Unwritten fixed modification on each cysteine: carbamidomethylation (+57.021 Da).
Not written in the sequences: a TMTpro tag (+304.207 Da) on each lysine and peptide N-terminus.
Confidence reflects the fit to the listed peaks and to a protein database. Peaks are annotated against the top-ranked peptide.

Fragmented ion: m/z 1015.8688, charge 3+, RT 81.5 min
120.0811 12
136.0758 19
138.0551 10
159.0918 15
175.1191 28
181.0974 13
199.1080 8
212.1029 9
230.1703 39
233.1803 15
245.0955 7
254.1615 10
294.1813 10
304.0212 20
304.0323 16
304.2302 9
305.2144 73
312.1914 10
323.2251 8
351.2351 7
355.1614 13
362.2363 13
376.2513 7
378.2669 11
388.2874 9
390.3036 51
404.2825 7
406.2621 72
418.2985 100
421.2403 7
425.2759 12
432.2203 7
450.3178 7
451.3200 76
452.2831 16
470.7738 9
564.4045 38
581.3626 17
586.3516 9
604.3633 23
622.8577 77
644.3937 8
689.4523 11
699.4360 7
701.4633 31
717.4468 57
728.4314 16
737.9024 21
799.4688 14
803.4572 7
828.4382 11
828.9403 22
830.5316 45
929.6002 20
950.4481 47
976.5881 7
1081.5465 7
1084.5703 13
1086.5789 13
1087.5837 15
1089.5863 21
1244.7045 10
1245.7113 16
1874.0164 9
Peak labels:
120.0811,immonium F
136.0758,immonium Y
294.1813,internal-PTL-H2O
305.2144,whole tag
312.1914,internal-PTL
351.2351,y3^2+
378.2669,a1
406.2621,b1
425.2759,internal-PTLI
451.3200,y1
564.4045,y2
586.3516,b3-H2O
604.3633,b3
689.4523,a4
699.4360,b4-H2O
701.4633,y3
717.4468,b4
830.5316,b5
929.6002,b6
976.5881,y5
Putative peptide: TPTLIVYGDQDPM[Oxidation]GSSSFQHLK, 90%
Modified residues: oxidation on M13
Monoisotopic mass: 3044.5774 Da
Bond coverage: 9 of 21
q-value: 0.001
Measured neutral mass: 3044.585 Da

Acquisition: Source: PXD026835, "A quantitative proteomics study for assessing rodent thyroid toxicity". Sample: Rattus norvegicus. Sample details: strain: Wistar (RjHan:WI), male; material: liver; fraction: 2. Digestion protease: trypsin. The instrument in this experiment was Q Exactive HF; ions were fragmented by HCD.